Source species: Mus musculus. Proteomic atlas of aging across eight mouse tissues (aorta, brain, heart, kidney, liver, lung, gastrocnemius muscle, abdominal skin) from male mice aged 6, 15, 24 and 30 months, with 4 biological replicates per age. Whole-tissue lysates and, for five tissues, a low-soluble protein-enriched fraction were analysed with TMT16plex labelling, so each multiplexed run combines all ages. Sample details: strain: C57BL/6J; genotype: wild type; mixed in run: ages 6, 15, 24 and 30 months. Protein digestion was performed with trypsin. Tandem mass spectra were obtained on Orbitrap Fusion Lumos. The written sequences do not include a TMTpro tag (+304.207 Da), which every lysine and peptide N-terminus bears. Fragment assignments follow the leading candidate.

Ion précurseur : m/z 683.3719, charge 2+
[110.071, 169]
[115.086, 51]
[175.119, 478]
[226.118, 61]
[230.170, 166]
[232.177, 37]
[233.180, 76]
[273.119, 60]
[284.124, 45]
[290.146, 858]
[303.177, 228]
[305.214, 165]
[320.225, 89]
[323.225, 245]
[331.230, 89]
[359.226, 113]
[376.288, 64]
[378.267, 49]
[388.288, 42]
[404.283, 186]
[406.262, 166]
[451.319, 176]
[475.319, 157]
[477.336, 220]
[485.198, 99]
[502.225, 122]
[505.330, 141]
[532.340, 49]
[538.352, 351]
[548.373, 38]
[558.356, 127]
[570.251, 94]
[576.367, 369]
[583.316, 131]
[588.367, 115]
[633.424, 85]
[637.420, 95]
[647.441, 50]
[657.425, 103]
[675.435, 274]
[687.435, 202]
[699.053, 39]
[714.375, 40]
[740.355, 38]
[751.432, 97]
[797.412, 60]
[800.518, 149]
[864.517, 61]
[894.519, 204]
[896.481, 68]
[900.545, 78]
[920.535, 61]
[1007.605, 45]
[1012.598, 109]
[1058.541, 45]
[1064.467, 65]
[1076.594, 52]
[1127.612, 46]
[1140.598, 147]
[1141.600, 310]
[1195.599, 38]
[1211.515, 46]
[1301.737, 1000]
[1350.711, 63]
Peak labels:
175.119 → y_1
273.119 → y_2-NH3
290.146 → y_2
305.214 → cleaved tag
378.267 → a_1
406.262 → b_1
477.336 → a_2
485.198 → y_4-NH3
502.225 → y_4
505.330 → b_2
588.367 → b_3-CH4SO
687.435 → b_4-CH4SO
714.375 → y_6
751.432 → b_4
797.412 → y_7-CH4SO
800.518 → b_5-CH4SO
864.517 → b_5
896.481 → y_8-CH4SO
1012.598 → b_7-CH4SO
1076.594 → b_7
Putative peptide: TVM[Oxidation]VIPDDR
Assignment confidence: secure
Mods: oxidation on M3
Formula: C52[13C]7H101N13[15N]2O19S
Monoisotopic mass: 1364.7294 Da
Mass error: -0.1 ppm
Source protein: BRCA2 and CDKN1A-interacting protein (Bccip, Q9CWI3)
Position in protein: 294-302
Taxon: Mus musculus
Order taken from the database: P6-D7